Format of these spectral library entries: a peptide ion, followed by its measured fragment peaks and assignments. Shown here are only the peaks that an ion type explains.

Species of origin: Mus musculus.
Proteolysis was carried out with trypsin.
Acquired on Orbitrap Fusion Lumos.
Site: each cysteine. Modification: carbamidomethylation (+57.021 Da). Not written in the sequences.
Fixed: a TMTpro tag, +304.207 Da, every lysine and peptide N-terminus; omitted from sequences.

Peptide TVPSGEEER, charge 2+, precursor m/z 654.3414
112.087: I = 60 "imm(R-17)"
158.092: I = 184 "y1-17"
175.118: I = 999 "y1"
224.102: I = 90 "int. PSG-18"
242.113: I = 57 "int. PSG"
274.102: I = 75 "int. SGE"
287.134: I = 98 "y2-17"
304.161: I = 720 "y2"
305.214: I = 162 "tag ion"
371.155: I = 324 "int. PSGE"
378.266: I = 106 "a1"
403.145: I = 61 "int. SGEE"
406.261: I = 619 "b1"
433.203: I = 310 "y3"
477.334: I = 145 "a2"
487.319: I = 127 "b2-18"
500.197: I = 225 "int. PSGEE"
505.329: I = 534 "b2"
619.266: I = 99 "y5"
629.240: I = 167 "int. PSGEEE"
689.412: I = 61 "b4"
746.436: I = 80 "b5"
786.324: I = 447 "y7-17"
803.350: I = 619 "y7"
875.478: I = 107 "b6"
902.419: I = 196 "y8"
1004.517: I = 56 "b7"
Certainty: high

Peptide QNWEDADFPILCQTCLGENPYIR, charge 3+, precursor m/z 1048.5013
120.080: I = 479 "imm(F)"
136.075: I = 337 "imm(Y)"
158.092: I = 101 "y1-17"
159.076: I = 83 "int. DA-28"
159.091: I = 183 "imm(W)"
175.118: I = 473 "y1"
183.149: I = 337 "int. PI-28"
187.071: I = 106 "int. DA"
211.143: I = 189 "int. PI"
212.103: I = 92 "int. NP"
233.128: I = 147 "int. PY-28"
261.123: I = 180 "int. PY"
271.175: I = 73 "y2-17"
274.121: I = 99 "int. LC"
289.096: I = 111 "int. CQ"
305.214: I = 481 "tag ion"
433.272: I = 287 "b1"
531.291: I = 114 "y4-17"
547.315: I = 999 "b2"
662.359: I = 238 "y5"
705.398: I = 162 "a3"
733.394: I = 342 "b3"
848.425: I = 428 "y7"
862.434: I = 222 "b4"
961.508: I = 152 "y8"
977.462: I = 365 "b5"
1121.538: I = 271 "y9"
1163.526: I = 855 "b7"
1222.584: I = 350 "y10"
1282.602: I = 94 "a8"
1310.594: I = 438 "b8"
1350.641: I = 80 "y11"
1510.672: I = 293 "y12"
Certainty: high